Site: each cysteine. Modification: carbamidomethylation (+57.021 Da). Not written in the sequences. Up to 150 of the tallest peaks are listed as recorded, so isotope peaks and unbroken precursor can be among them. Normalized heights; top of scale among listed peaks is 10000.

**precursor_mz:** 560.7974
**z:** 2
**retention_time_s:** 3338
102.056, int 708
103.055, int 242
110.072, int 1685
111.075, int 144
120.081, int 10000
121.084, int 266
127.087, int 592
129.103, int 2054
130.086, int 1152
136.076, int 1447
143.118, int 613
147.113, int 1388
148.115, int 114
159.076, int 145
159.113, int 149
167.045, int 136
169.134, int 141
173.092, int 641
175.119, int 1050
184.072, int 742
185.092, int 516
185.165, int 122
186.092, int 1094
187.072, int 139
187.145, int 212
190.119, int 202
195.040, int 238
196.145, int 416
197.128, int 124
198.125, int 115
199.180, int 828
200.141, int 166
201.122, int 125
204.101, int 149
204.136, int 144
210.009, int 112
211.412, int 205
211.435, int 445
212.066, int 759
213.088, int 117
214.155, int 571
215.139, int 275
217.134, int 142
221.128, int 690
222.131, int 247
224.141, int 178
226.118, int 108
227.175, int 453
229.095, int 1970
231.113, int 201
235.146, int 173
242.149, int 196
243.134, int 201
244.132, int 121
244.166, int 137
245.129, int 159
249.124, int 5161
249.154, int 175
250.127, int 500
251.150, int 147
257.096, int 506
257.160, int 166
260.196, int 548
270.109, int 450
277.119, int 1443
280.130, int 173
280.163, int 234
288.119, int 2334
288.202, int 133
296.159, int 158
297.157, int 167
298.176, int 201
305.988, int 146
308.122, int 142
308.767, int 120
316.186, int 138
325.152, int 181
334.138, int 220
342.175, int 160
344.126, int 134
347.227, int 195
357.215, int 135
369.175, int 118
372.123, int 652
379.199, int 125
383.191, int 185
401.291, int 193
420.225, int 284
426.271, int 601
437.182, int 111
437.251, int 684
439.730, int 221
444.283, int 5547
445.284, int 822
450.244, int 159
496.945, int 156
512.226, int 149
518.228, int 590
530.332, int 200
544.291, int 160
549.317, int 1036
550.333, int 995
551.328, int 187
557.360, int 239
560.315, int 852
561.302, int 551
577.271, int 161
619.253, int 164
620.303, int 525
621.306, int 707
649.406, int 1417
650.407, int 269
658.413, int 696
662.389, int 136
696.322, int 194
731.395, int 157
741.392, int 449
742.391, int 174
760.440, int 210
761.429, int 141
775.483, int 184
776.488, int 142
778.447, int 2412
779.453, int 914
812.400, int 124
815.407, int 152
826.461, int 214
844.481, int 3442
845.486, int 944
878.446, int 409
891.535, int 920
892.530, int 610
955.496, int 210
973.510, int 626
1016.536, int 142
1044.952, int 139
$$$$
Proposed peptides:
1. FEGETLPSLK, 0.99
Modified residues: none; Error: -0.8 ppm; Bonds covered: 9 of 9; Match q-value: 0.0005; Species: Clostridioides difficile; Measured neutral mass: 1119.580 Da; Order taken from the database: none
Fragment annotation: 102.056 imm. E, 120.081 imm. F, 121.084 imm. F M+1, 129.103 y1-H2O, 130.086 y1-NH3, 147.113 y1, 148.115 y1 M+1, 159.076 int EG-CO, 185.092 int PS, 187.072 int EG, 187.145 int TL-CO, 197.128 int TL-H2O, 201.122 int SL, 215.139 int TL, 249.124 a2, 250.127 a2 M+1, 260.196 y2, 270.109 int GET-H2O, 277.119 b2, 280.163 int LPS-H2O, 288.119 int GET, 298.176 int LPS, 334.138 b3, 347.227 y3, 426.271 y4-H2O, 444.283 y4, 445.284 y4 M+1, 557.360 y5, 658.413 y6, 826.461 y8-H2O, 844.481 y8, 845.486 y8 M+1, 955.496 y9-H2O, 973.510 y9

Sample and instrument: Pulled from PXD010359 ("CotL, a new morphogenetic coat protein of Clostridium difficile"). This one is from Clostridioides difficile 630. Sample conditions: strain: 630; material: spores; extract: total spore proteins, urea 8 M. Digestion of the proteins employed trypsin. The instrument was Q Exactive HF, and the fragmentation method was HCD.